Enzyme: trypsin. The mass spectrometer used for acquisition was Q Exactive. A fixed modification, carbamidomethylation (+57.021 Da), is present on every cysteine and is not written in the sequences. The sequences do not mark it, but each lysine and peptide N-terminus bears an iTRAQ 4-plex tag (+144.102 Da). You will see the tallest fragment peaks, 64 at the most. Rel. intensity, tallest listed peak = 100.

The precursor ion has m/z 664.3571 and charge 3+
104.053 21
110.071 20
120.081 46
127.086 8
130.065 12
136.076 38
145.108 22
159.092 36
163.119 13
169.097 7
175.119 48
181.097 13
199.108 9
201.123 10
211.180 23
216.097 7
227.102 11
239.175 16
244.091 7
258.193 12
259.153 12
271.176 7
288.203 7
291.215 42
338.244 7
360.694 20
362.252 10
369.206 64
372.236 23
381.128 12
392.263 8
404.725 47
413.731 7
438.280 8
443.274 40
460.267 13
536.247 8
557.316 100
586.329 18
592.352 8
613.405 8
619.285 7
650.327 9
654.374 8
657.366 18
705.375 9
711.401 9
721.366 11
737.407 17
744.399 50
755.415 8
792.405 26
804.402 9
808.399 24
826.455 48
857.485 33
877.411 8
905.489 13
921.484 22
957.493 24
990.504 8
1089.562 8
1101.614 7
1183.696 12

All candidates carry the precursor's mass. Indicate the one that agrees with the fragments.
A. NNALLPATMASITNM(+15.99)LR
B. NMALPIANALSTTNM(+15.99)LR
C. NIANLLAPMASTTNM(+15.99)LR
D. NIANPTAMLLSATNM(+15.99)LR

Answer: D
Matched b and y ions: 6 for A, 4 for B, 7 for C and 14 for D.

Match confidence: 99%
What each peak is: 104.053 is imm. M, 145.108 is cleaved tag, 175.119 is y1, 259.153 is b1, 271.176 is y2-NH3, 288.203 is y2, 372.236 is b2, 443.274 is b3, 557.316 is b4, 586.329 is y5-CH4SO, 650.327 is y5, 654.374 is b5, 657.366 is y6-CH4SO, 721.366 is y6, 737.407 is b6-H2O, 744.399 is y7-CH4SO, 755.415 is b6, 808.399 is y7, 826.455 is b7, 857.485 is y8-CH4SO, 921.484 is y8, 957.493 is b8, 1101.614 is y10-CH4SO